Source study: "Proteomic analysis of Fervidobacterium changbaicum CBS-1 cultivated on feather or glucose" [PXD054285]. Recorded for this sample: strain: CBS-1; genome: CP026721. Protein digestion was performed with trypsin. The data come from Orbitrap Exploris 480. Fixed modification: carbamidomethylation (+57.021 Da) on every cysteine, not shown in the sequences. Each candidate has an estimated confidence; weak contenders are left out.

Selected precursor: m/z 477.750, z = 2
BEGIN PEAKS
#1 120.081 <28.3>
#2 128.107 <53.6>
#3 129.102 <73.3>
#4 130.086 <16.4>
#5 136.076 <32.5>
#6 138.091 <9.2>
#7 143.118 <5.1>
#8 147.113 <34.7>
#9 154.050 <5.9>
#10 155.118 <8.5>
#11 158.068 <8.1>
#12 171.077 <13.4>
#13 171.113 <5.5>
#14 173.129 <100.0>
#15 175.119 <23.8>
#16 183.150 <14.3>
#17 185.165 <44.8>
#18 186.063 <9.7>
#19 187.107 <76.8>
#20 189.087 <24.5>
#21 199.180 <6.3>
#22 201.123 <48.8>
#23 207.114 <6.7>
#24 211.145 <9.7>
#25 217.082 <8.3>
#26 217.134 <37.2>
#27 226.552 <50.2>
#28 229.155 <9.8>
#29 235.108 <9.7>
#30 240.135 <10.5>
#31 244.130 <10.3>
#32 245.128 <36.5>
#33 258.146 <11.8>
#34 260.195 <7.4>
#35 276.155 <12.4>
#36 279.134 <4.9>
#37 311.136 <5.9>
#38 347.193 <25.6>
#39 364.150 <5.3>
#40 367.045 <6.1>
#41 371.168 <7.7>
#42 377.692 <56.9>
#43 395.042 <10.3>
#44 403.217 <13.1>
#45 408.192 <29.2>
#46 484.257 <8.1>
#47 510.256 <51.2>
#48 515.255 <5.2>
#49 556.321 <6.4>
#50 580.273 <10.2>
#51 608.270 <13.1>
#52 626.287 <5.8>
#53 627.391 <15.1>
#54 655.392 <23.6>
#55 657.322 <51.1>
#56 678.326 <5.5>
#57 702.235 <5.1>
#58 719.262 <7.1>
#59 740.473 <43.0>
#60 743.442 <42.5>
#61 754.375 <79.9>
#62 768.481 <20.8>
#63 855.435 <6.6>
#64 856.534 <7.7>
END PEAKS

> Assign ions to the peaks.
120.081 -> imm(F); 129.102 -> y1-H2O; 130.086 -> y1-NH3; 136.076 -> imm(Y); 147.113 -> y1; 173.129 -> a2; 201.123 -> b2; 258.146 -> y2-H2O; 276.155 -> y2; 347.193 -> y3; 364.150 -> int. YAE; 377.692 -> y6 2+; 408.192 -> int. PFY; 510.256 -> y4; 608.270 -> int. PFYAE; 657.322 -> y5; 754.375 -> y6; 855.435 -> y7

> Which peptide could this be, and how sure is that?
VTPFYAEK
Certainty: near certain, 99%
Other possibilities: none

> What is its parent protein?
Alanine--tRNA ligase (alaS, A0AAE5XBR6), residues 490 to 497.

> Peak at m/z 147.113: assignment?
m/z 147.113 represents y1, namely the last residue (K), charge 1+.

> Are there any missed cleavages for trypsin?
None were missed.

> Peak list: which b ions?
b2.